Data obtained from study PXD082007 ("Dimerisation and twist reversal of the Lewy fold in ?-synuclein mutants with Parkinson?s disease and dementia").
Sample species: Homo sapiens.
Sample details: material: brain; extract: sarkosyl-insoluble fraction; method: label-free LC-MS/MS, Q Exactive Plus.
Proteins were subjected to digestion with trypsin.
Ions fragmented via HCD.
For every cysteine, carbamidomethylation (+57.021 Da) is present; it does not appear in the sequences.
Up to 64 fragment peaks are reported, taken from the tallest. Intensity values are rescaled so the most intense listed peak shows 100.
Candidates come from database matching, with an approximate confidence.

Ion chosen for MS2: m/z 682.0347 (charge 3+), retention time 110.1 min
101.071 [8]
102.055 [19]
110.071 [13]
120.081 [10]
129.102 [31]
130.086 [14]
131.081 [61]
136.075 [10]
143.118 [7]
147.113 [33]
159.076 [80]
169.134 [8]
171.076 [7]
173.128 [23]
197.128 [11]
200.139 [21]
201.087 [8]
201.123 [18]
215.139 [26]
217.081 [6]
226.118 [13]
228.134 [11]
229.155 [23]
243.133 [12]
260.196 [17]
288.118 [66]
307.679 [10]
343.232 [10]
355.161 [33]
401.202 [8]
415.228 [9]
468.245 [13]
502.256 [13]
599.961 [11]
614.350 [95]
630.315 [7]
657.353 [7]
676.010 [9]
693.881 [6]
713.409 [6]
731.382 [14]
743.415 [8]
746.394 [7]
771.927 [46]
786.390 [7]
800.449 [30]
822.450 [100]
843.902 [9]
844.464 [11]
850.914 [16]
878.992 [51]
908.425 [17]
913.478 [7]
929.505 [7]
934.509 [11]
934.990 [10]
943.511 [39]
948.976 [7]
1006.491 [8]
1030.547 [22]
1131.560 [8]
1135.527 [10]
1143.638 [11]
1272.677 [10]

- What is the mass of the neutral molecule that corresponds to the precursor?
  2043.082 Da, i.e. (m/z − 1.00728) × 3.

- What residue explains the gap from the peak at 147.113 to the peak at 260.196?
  Observed 113.083, residue mass 113.084, matched to leucine or isoleucine (L/I).

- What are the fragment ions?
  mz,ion
822.45,y15++
614.35,y5
159.08,b2
288.12,b3
131.08,a2
878.99,y16++
771.93,y14++
943.51,y17++
355.16,internal PQE
147.11,y1
129.10,y1-H2O
800.45,y7
215.14,internal IT
173.13,internal IS-CO
102.06,imm. E
201.12,internal IS
260.20,y2
130.09,y1-NH3
468.25,internal PQEI
226.12,internal PQ
243.13,internal EI
197.13,internal VP
934.51,y17-H2O++
307.68,y5++
1131.56,b11
201.09,internal AE
401.20,b4
101.07,imm. Q
743.42,y13++
169.13,internal VP-CO
217.08,internal SE
693.88,y12++

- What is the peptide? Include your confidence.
  SAEITGVRSETISVPQEIK
ID confidence: 0.99
Alternative assignments: nothing close

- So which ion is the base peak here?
  m/z: 822.450 | Ion: y15++ | Description: the last 15 residues (TGVRSETISVPQEIK), charge 2+

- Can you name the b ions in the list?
  b2, b3, b4 and b11.